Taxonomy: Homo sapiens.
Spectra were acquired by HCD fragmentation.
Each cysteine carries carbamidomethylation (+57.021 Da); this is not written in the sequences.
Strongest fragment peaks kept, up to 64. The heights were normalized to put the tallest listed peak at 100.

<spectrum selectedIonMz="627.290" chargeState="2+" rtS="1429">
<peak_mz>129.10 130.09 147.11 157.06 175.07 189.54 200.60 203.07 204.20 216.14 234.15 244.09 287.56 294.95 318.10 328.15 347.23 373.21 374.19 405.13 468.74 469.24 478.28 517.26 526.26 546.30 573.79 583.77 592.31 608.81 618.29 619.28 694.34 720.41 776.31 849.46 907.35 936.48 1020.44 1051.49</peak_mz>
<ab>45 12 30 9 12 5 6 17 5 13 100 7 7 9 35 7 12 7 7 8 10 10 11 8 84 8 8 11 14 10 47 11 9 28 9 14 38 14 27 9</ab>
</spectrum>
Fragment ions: 147.11 y1, 234.15 y2, 347.23 y3, 478.28 y4, 592.31 y5, 720.41 y6, 849.46 y7, 936.48 y8, 468.74 y8^2+, 1051.49 y9, 526.26 y9^2+, 583.77 y10^2+, 203.07 b2, 318.10 b3, 405.13 b4, 776.31 b7, 907.35 b8, 1020.44 b9, 129.10 y1-18, 130.09 y1-17, 216.14 y2-18, 517.26 y9-18^2+, 175.07 a2, 618.29 prec-18^2+, 374.19 internal-KNM, 469.24 y8^2+ 13C
Peptide: SDDSEKNMISK
Certainty: 99%
Calculated mass: 1252.5605 Da; Backbone bonds with an ion: 10 of 10; Protein match: Cullin-3 (CUL3, Q13618); Organism: Homo sapiens; Neutral mass: 1252.565 Da